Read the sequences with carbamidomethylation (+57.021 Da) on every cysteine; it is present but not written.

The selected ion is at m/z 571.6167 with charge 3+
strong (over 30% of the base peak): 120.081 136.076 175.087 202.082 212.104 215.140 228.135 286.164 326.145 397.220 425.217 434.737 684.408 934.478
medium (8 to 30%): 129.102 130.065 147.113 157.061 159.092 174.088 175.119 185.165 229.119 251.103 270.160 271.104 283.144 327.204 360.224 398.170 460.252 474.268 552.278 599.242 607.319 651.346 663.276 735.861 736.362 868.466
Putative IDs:
1. LEGIDHNPWVEFTR - 90%
Mods: none
Elemental formula: C78H113N21O23
Monoisotopic mass: 1711.8318 Da
Intensity explained: 25%
Bonds covered: 5 of 13
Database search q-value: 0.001
Order not fixed by the main ion series: L1-E2, G3-N7, P8-W9, E11-T13
Identified fragments: 120.081 [imm F], 159.092 [imm W], 175.119 [y1], 215.140 [a2], 552.278 [y4], 651.346 [y5], 735.861 [y12++], 736.362 [y12++ isotope], 934.478 [y7]

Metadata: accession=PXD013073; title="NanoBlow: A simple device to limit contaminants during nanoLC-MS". Biological source: Mus musculus. Sample details: material: brain tryptic digest; dose: 100 ng peptide injected. Cleaved with trypsin. MS instrument: Q Exactive | fragmentation: HCD.